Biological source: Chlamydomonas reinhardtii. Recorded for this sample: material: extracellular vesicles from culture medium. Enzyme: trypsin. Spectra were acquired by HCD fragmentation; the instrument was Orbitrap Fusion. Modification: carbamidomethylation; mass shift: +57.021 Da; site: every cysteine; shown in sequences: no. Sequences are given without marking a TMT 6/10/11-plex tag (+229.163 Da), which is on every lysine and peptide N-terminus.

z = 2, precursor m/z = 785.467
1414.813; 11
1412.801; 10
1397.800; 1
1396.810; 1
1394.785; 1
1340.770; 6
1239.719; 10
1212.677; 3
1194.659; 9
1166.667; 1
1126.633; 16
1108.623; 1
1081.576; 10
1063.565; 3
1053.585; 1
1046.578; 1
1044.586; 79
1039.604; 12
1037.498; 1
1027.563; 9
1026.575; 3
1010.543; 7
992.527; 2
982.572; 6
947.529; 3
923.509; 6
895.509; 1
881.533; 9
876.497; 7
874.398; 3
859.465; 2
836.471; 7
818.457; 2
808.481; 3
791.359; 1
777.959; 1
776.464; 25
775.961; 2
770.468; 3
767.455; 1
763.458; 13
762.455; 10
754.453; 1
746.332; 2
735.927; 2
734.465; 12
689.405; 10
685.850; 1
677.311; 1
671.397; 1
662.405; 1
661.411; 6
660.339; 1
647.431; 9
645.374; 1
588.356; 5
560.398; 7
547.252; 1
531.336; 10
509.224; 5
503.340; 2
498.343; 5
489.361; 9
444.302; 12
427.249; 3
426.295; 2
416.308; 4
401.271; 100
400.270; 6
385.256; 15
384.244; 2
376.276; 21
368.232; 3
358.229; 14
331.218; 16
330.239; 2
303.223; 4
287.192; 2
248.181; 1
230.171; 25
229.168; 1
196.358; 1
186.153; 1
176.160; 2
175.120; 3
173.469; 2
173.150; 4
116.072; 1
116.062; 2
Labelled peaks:
230.171,tag ion
303.223,a(1)
331.218,b(1)
376.276,y(1)
416.308,a(2)
426.295,b(2)-H2O
444.302,b(2)
489.361,y(2)
503.340,a(3)
531.336,b(3)
560.398,y(3)
588.356,b(4)
647.431,y(4)
661.411,a(5)
671.397,b(5)-H2O
689.405,b(5)
734.465,y(5)
776.464,precursor-H2O++
808.481,a(6)
818.457,b(6)-H2O
836.471,b(6)
881.533,y(6)
895.509,a(7)
923.509,b(7)
982.572,y(7)
992.527,b(8)-H2O
1010.543,b(8)
1039.604,y(8)
1053.585,a(9)
1063.565,b(9)-H2O
1081.576,b(9)
1108.623,y(9)-H2O
1126.633,y(9)
1166.667,a(10)
1194.659,b(10)
1239.719,y(10)
Likeliest peptide: TLSGTFSSALK (firm, 99%)
Modified residues: only the fixed ones | Cleavages seen: 10 of 10 | Protein: Uncharacterized protein (CHLRE_16g680300v5, A8J3V5) | Residues: 245-255 | Species: Chlamydomonas reinhardtii | Observed mass: 1568.919 Da